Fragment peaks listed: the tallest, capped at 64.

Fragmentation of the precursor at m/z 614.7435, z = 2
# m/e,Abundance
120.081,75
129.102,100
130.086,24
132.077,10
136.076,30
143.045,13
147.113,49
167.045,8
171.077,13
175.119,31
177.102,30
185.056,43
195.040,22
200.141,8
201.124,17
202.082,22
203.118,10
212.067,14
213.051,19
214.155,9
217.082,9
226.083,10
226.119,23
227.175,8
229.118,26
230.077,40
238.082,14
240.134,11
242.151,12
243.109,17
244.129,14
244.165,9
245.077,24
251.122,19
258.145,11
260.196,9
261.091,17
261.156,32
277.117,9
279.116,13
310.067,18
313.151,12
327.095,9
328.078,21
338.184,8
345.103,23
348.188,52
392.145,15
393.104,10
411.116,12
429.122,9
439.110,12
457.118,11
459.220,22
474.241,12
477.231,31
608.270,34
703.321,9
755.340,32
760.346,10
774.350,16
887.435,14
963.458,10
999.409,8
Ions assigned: 147.113 = y1; 261.156 = y2; 348.188 = y3; 477.231 = y4; 608.270 = y5; 755.340 = y6; 999.409 = y8; 230.077 = b2; 345.103 = b3; 129.102 = y1-H2O; 130.086 = y1-NH3; 244.129 = y2-NH3; 459.220 = y4-H2O; 212.067 = b2-H2O; 213.051 = b2-NH3; 327.095 = b3-H2O; 328.078 = b3-NH3; 457.118 = b4-NH3; 202.082 = a2; 217.082 = int(ES); 245.077 = int(DE); 251.122 = int(FM-CO); 261.091 = int(ME); 277.117 = int(EF); 279.116 = int(FM); 392.145 = int(DEF); 120.081 = immonium F
Candidates, best first:
* DNDEFMESNK (99%)
Modified residues: none
Formula: C49H73N13O22S
Theoretical neutral mass: 1227.4714 Da
Matched intensity: 57%

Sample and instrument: Digestion enzyme: trypsin. The instrument was Q Exactive.